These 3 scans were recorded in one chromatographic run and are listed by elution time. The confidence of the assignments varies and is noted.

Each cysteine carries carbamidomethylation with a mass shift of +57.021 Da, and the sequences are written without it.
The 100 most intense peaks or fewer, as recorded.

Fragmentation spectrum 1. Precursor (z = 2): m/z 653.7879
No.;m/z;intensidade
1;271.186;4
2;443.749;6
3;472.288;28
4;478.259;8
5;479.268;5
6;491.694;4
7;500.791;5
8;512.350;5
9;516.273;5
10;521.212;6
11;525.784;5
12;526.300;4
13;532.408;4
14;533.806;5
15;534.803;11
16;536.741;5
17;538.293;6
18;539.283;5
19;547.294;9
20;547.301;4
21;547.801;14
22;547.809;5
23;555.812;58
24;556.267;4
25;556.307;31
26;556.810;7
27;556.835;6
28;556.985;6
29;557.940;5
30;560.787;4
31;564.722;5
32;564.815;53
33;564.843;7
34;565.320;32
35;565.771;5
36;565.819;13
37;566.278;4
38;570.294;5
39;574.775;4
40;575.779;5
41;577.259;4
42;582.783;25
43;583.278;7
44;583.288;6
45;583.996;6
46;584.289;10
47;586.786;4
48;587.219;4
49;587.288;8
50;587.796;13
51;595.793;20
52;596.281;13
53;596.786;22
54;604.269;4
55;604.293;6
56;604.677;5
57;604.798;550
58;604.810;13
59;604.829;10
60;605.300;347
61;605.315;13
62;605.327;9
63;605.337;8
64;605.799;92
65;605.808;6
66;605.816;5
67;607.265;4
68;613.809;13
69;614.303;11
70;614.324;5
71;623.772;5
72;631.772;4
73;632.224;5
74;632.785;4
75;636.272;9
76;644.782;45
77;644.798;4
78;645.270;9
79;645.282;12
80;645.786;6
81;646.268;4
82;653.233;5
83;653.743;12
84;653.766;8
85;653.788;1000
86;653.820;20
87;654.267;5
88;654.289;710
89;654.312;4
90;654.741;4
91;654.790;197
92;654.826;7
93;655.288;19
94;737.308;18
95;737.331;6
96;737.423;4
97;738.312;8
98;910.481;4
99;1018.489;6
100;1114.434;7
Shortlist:
  S[Phospho]RSRTS[Phospho]PVTR [0.30]
  SRS[Phospho]RTS[Phospho]PVTR [0.15]
  SRSRT[Phospho]S[Phospho]PVTR [0.05]
The fragments leave the site open.
What each peak is, taking the likeliest candidate: y4 (472.288) | y9²⁺ (570.294) | p-H3PO4²⁺ (604.798) | p-H3PO4²⁺ M+1 (605.300) | p-H2O²⁺ (644.782) | p-NH3²⁺ (645.270) | p-H2O²⁺ M+1 (645.282) | p-H2O²⁺ M+2 (645.786) | p²⁺ (653.788) | p²⁺ M+1 (654.289) | p²⁺ M+2 (654.790) | p²⁺ M+3 (655.288) | b6-H3PO4 (737.308) | b6-H3PO4 M+1 (738.312) | b9-H2O (1114.434)

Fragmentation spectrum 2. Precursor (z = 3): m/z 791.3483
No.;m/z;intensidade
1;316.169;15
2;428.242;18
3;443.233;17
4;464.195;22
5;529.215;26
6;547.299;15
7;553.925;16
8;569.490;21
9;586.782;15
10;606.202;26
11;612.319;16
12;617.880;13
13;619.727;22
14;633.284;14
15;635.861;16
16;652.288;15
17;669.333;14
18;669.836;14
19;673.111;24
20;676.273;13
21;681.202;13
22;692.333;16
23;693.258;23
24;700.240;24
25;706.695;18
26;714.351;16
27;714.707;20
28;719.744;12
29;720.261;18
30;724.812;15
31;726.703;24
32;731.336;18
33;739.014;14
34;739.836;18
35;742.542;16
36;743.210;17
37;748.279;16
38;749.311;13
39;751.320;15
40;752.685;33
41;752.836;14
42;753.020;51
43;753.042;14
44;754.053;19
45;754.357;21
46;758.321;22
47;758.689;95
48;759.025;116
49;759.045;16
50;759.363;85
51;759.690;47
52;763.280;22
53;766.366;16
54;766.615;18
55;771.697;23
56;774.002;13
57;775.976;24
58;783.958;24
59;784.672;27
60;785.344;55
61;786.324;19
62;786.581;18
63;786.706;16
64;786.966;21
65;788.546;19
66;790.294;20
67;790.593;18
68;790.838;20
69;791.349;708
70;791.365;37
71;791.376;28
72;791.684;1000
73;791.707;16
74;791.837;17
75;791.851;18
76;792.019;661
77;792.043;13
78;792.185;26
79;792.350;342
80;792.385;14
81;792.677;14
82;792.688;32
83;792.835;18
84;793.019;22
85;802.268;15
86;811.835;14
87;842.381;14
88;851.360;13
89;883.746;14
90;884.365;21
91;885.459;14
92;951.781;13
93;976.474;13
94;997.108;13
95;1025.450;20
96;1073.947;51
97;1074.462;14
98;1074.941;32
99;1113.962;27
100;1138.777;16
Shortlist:
  KPSTS[Phospho]SVTS[Phospho]DEKVDYVQVDK [0.20]
  KPSTSS[Phospho]VTS[Phospho]DEKVDYVQVDK [0.15]
  KPS[Phospho]TSSVTS[Phospho]DEKVDYVQVDK [0.10]
  KPSTS[Phospho]S[Phospho]VTSDEKVDYVQVDK [0.10]
The fragments leave the site open.
What each peak is, taking the likeliest candidate: y9²⁺ (547.299) | y11²⁺ (669.333) | y11²⁺ M+1 (669.836) | y12²⁺ (752.836) | p-H3PO4³⁺ (758.689) | p-H3PO4³⁺ M+1 (759.025) | p-H3PO4³⁺ M+2 (759.363) | p-H2O³⁺ (785.344) | p³⁺ (791.349) | p³⁺ M+1 (791.684) | b8-NH3 (851.360) | y18²⁺ (1073.947) | y19-NH3²⁺ (1113.962)

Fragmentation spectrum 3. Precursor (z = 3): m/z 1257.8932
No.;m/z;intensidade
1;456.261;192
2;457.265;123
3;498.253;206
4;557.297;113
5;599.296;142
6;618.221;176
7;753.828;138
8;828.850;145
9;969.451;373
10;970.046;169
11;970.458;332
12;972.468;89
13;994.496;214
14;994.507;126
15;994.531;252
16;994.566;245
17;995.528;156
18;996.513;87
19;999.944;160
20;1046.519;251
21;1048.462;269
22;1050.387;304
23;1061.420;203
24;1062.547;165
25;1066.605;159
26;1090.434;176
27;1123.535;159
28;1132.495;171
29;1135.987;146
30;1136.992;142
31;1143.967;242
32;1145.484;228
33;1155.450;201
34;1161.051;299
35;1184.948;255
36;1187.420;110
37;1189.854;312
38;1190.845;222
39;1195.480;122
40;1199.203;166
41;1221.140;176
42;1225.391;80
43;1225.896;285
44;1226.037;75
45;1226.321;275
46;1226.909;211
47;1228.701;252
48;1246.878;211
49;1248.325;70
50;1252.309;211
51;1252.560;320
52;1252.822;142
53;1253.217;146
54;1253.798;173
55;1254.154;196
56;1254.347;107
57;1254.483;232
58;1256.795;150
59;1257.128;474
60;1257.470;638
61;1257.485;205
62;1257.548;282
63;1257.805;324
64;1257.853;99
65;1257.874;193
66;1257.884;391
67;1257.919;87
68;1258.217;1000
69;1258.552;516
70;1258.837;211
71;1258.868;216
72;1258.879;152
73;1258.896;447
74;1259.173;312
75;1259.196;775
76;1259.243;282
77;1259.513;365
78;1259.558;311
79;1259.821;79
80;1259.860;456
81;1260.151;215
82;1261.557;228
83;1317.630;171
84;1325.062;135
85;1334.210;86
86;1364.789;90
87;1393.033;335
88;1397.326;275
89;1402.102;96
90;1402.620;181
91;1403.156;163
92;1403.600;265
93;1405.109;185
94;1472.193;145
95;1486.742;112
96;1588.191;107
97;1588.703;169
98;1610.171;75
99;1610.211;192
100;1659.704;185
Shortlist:
  TLSEPAGPSEPPGPPAPAGPASDT[Phospho]EEEEPGPEGTPPSR [0.30]
  TLSEPAGPSEPPGPPAPAGPAS[Phospho]DTEEEEPGPEGTPPSR [0.30]
The fragments leave the site open.
What each peak is, taking the likeliest candidate: y4 (456.261) | y4 M+1 (457.265) | y5 (557.297) | b6 (599.296) | b10 (969.451) | b10 M+1 (970.458) | y10 (994.496) | y11 (1123.535) | y22²⁺ (1143.967) | y12 (1252.560) | p³⁺ (1257.884) | p³⁺ M+1 (1258.217) | p³⁺ M+2 (1258.552) | p³⁺ M+3 (1258.879) | b14 (1317.630) | y28²⁺ (1402.102)

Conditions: Sample species: Homo sapiens. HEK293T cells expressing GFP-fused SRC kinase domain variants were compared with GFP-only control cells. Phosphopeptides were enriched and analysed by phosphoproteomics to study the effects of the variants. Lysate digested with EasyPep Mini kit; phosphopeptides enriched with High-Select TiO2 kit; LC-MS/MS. Sample conditions: strain: HEK293T; material: cell lysate; extract: TiO2 phosphopeptide enrichment; genotype: GFP only (control). Protease used: trypsin.